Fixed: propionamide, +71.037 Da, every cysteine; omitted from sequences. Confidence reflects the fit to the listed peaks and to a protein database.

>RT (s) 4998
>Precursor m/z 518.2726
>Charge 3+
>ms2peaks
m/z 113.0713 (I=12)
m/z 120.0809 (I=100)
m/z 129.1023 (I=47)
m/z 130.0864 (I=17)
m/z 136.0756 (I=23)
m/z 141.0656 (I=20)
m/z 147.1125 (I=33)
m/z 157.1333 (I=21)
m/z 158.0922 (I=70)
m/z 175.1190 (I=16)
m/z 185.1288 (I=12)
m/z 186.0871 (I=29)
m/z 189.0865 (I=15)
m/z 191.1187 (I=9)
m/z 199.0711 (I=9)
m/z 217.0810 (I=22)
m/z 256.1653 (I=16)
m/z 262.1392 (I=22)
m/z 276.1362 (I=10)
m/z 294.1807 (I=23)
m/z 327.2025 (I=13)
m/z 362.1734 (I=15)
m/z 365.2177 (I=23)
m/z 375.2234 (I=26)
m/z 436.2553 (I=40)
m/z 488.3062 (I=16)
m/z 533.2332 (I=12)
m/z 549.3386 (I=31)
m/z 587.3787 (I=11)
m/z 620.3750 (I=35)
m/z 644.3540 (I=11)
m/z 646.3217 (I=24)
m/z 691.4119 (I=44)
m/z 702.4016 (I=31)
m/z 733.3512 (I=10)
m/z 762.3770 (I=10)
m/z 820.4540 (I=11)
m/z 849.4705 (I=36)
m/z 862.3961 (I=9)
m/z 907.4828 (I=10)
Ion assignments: none
Leading candidate: no peptide assigned
Observed mass: 1551.796 Da

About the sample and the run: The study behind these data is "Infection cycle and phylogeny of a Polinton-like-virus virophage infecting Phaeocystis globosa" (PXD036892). The study isolates and characterises a virophage (PgVV-14T) that co-infects the alga Phaeocystis globosa together with the giant virus PgV-14T. Proteomics was done on purified viral particles, a virophage-only lysate, and infected versus control cells at early, middle and late infection (4, 6 and 8 h). Sample conditions: method: Q Exactive HF. The peptides result from digestion with trypsin. Fragmentation method: HCD.